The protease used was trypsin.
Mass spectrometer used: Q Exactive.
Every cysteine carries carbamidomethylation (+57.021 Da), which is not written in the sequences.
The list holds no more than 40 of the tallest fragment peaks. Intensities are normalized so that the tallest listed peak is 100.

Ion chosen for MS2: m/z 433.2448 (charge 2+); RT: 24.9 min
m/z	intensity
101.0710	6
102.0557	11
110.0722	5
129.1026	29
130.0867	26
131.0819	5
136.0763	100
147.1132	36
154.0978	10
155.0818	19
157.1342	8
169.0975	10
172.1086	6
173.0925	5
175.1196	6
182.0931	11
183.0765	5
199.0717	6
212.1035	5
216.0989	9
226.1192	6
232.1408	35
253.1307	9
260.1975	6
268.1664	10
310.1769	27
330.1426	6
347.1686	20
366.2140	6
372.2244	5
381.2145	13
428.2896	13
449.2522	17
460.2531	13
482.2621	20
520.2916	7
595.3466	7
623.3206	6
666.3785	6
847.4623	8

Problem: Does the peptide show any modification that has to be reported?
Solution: Modifications to report: none.

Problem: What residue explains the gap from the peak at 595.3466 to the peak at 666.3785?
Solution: A difference of 71.0319 is observed; it matches alanine (A), residue mass 71.0371.

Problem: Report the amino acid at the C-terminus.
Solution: The residue is lysine (K).

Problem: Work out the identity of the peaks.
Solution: 147.1132 y1+ +K | 310.1769 y2+ +Y | 381.2145 y3+ +A | 482.2621 y4+ +T | 595.3466 y5+ +L | 666.3785 y6+ +A | 129.1026 y1-H2O+ | 130.0867 y1-NH3+ | 182.0931 b2-H2O+ | 183.0765 b2-NH3+ | 253.1307 b3-H2O+ | 366.2140 b4-H2O+ | 101.0710 a1+ | 172.1086 a2+ | 155.0818 int TA-H2O | 173.0925 int TA | 136.0763 immonium Y

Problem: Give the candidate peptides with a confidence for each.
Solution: QAALTAYK
Match probability: 99%

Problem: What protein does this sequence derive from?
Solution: Alpha-D-phosphohexomutase alpha/beta/alpha domain-containing protein (HMPREF9195_00290, A0AA87TH41, Treponema medium), residues 197 to 204.